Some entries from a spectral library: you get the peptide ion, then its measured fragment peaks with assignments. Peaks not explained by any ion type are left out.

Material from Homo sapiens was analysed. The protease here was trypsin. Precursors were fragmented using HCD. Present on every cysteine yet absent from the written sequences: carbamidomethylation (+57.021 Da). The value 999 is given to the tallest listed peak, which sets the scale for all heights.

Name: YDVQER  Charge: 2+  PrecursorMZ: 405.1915
(136.075 999) (imm. Y)
(158.092 27) (y1-NH3)
(175.118 165) (y1)
(251.101 201) (a2)
(279.097 176) (b2)
(287.137 32) (y2-NH3)
(304.161 122) (y2)
(343.159 29) (internal DVQ)
(414.203 26) (y3-H2O)
(415.191 44) (y3-NH3)
(432.219 289) (y3)
(531.286 829) (y4)
(646.312 929) (y5)
P(correct): 0.99